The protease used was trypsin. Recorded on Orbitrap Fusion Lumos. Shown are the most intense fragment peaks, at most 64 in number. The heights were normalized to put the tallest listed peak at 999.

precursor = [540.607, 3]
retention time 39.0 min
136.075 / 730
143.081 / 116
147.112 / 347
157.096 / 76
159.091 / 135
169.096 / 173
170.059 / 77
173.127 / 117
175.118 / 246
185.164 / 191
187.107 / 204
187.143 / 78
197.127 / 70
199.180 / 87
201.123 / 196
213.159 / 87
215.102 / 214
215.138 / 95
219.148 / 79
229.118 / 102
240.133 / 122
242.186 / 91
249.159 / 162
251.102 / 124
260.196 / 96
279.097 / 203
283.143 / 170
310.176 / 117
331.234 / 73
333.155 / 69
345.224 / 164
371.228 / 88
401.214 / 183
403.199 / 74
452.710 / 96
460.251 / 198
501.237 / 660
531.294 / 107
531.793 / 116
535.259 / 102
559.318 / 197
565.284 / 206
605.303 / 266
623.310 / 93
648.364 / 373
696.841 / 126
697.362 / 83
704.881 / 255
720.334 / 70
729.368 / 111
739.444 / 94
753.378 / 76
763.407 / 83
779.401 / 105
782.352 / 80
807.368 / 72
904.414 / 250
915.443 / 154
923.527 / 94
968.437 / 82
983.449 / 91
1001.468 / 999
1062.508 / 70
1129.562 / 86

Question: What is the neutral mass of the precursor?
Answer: By the relation M = (m/z − 1.00728) × 3, M is 1618.799 Da.

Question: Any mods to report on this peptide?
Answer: The answer is no.

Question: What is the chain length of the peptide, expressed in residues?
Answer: It contains 14 residues.

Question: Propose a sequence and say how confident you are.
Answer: VDYIKPPSDGFPER 0.99

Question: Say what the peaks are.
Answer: 136.075 imm(Y) | 175.118 y_1 | 187.107 a_2 | 215.102 b_2 | 242.186 internal IK | 251.102 internal DY-CO | 279.097 internal DY | 310.176 b_5^2+ | 401.214 y_3 | 452.710 y_8^2+ | 501.237 y_9^2+ | 565.284 y_10^2+ | 605.303 y_5 | 720.334 y_6 | 807.368 y_7 | 904.414 y_8 | 983.449 y_9-H2O | 1001.468 y_9 | 1129.562 y_10

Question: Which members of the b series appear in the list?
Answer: b2 and b5.

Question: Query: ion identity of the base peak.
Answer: Identity of m/z 1001.468: y_9 - the last 9 residues (PPSDGFPER), charge 1+.

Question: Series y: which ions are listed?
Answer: y1, y3, y5, y6, y7, y8, y9 and y10.